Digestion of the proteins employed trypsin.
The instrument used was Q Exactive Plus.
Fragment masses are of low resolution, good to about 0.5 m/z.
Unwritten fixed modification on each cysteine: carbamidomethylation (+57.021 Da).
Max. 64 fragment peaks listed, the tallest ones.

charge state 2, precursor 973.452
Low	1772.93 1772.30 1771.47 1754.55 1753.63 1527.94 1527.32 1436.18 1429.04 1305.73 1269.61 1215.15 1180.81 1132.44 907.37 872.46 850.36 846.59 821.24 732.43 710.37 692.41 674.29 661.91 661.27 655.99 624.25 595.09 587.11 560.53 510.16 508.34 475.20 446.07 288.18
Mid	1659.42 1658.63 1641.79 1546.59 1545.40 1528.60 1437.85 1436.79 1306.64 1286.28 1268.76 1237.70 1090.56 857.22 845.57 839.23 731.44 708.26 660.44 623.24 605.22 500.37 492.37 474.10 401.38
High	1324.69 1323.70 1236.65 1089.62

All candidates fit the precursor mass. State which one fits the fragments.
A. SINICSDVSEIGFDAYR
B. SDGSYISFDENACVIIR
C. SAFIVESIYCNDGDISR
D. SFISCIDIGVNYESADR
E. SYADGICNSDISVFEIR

Candidate B. b and y ion matches: 1 for A, 21 for B, 5 for C, 3 for D and 3 for E.

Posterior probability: 99%
Identified fragments: y11 1323.70, y11 isotope 1324.69, y9 1089.62, y10 1236.65, y12 1436.79, y5 660.44, b6-H2O 605.22, y7 845.57, y12 isotope 1437.85, y9 isotope 1090.56, y10 isotope 1237.70, y3 401.38, y6 731.44, b6 623.24, b8-H2O 839.23, b14 1545.40, b15 1658.63, b14-NH3 1528.60, b8 857.22, b15-NH3 1641.79, y4 500.37, y11-NH3 1306.64, b5-H2O 492.37, b14 isotope 1546.59, y5 isotope 661.27, y7 isotope 846.59, y15++ 872.46, y11-H2O 1305.73, b7-H2O 692.41, y2 288.18, b5 510.16, b7 710.37, y6 isotope 732.43, b6 isotope 624.25